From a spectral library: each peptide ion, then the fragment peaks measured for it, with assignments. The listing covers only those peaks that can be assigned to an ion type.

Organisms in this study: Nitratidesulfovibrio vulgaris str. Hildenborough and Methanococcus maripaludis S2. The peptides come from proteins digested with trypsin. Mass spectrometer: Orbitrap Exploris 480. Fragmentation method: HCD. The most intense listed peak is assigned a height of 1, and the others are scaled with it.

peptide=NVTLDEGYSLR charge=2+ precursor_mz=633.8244
[136.076,0.056] imm Y
[173.129,0.161] VT-CO internal
[175.120,0.096] y1
[186.124,0.735] a2
[201.124,0.057] VT internal
[214.119,0.243] b2
[297.157,0.113] b3-H2O
[315.167,0.083] b3
[375.237,0.059] y3
[410.242,0.029] b4-H2O
[595.322,0.169] y5
[706.355,0.028] y6-H2O
[724.365,0.248] y6
[839.393,0.455] y7
[952.477,0.317] y8
[1035.521,0.036] y9-H2O
[1053.525,1.000] y9
Chance of being right: 99%